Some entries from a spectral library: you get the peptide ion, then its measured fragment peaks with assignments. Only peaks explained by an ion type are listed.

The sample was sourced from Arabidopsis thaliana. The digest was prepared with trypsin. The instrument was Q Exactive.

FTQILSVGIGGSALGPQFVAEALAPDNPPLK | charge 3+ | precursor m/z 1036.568
120.082 24 immonium F
129.103 5 y1-H2O
147.113 5 y1
171.114 4 int. GI
219.150 17 int. FV-CO
226.120 10 int. PQ
230.114 6 int. TQ
242.151 5 int. QI
247.145 11 int. FV
272.126 7 int. AEA
283.142 6 int. GPQ
318.182 4 int. FVA
327.131 5 int. PDN
343.202 5 int. TQI
355.236 4 int. QIL
357.253 6 y3
359.174 8 b3-H2O
373.189 6 int. PQF
377.183 14 b3
396.229 4 int. LGPQ
430.211 5 int. GPQF
436.294 5 y4-H2O
454.305 65 y4
472.259 6 b4-H2O
490.273 15 b4
551.325 4 y5-NH3
568.349 30 y5
575.363 4 a5
585.347 4 b5-H2O
603.356 10 b5
672.368 6 b6-H2O
683.373 5 y6
690.388 5 b6
763.407 7 y7-NH3
780.430 100 y7
789.456 4 b7
828.469 10 b8-H2O
846.489 11 b8
851.467 55 y8
941.554 5 b9-H2O
959.562 5 b9
964.554 26 y9
974.541 6 y19 2+
1046.578 12 y21 2+
1164.631 12 y11
1235.669 22 y12
1763.954 4 y17
Probability correct: 0.99

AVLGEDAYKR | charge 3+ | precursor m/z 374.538
136.076 21 immonium Y
143.119 100 a2
158.093 4 y1-NH3
159.078 13 int. GE-CO
171.114 38 b2
175.120 45 y1
187.073 14 int. GE
269.163 4 y4 2+
286.186 2 y2-NH3
300.157 3 int. LGE
302.101 11 int. GED
303.216 7 y2
326.677 11 y5 2+
341.219 3 b4
382.190 13 y6-H2O 2+
391.196 7 y6 2+
419.708 36 y7 2+
466.280 21 y3
476.250 16 y8 2+
537.318 37 y4
635.316 3 y5-NH3
652.346 48 y5
764.366 2 y6-NH3
781.394 19 y6
820.395 6 y7-H2O
821.388 2 y7-NH3
838.411 74 y7
Probability correct: 0.99

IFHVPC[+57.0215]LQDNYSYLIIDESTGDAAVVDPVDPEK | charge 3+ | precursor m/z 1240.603
120.082 3 immonium F
129.103 4 y1-H2O
136.076 17 immonium Y
147.114 6 y1
199.108 3 int. PE-CO
199.181 6 int. LI-CO
227.104 6 int. PE
227.176 5 int. LI
229.118 3 int. ID
230.078 3 int. DN
237.135 3 int. HV
245.078 3 int. DE
276.156 3 y2
277.156 3 int. YL
312.156 10 int. VDP
332.111 3 int. DES
342.204 3 int. IID
355.199 3 y3-H2O
364.189 4 int. SYL
373.210 63 y3
384.205 3 int. FHV
398.221 13 b3
427.185 6 int. DPVD
470.226 3 y4-H2O
488.238 19 y4
497.291 12 b4
499.235 5 int. PC[+57.0215]LQ
538.255 3 int. PVDPE
666.349 4 y6-H2O
684.360 100 y6
694.329 4 b11 2+
728.306 4 int. PC[+57.0215]LQDN
728.844 6 b12-H2O 2+
799.387 38 y7
810.374 11 b13-H2O 2+
810.871 12 b13-NH3 2+
819.381 12 b13 2+
866.913 4 b14-H2O 2+
875.922 11 b14 2+
876.424 13 b14 2+ 13C
898.457 29 y8
932.469 7 b15 2+
995.524 5 b8
997.524 26 y9
1068.562 20 y10
1110.552 5 b9
1139.599 14 y11
1224.591 6 b10
1311.651 23 y13
1387.656 7 b11
1412.695 13 y14
1456.690 5 b12-H2O
1457.676 5 b12-NH3
1474.689 5 b12
1481.706 3 y15-H2O
1499.729 11 y15
1610.759 3 y16-H2O
1619.743 4 b13-H2O
1637.749 9 b13
1743.802 9 y17
1750.845 12 b14
1856.890 5 y18
1863.939 9 b15
1977.009 5 b16
Probability correct: 0.99

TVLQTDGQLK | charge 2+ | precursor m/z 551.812
129.103 12 y1-H2O
130.087 4 y1-NH3
147.114 7 y1
173.129 100 a2
185.166 1 int. VL-CO
186.088 2 int. GQ
201.124 44 b2
213.162 1 int. VL
217.082 2 int. TD
242.152 11 int. LQ
260.198 7 y2
301.115 3 int. DGQ
314.209 3 b3
386.206 4 y7-H2O 2+
402.163 7 int. QTDG
442.745 2 y8-H2O 2+
445.279 17 y4
560.306 9 y5
661.354 41 y6
771.401 6 y7-H2O
772.389 20 y7-NH3
789.415 18 y7
884.482 3 y8-H2O
885.472 3 y8-NH3
902.498 42 y8
Probability correct: 0.99

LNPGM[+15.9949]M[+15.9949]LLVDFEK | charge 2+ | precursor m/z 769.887
120.082 37 immonium F
129.103 50 y1-H2O
130.087 20 y1-NH3
147.114 42 y1
200.141 6 a2
211.109 12 b2-NH3
228.136 23 b2
258.145 15 y2-H2O
276.157 14 y2
302.117 13 int. PGM[+15.9949]
423.225 36 y3
449.154 7 int. PGM[+15.9949]M[+15.9949]
538.253 30 y4
579.290 8 y9 2+
624.324 95 y11-CH4SO 2+
637.322 26 y5
647.318 6 y11-H2O 2+
656.324 100 y11 2+
675.323 15 int. PGM[+15.9949]M[+15.9949]LL
750.407 27 y6
863.486 17 y7
937.517 23 b9-CH4SO
946.529 13 y8-CH4SO
1010.527 12 y8
1093.566 6 y9-CH4SO
1150.584 17 y10-CH4SO
1157.555 5 y9
1214.593 10 y10
1247.638 19 y11-CH4SO
1311.654 12 y11
Probability correct: 0.99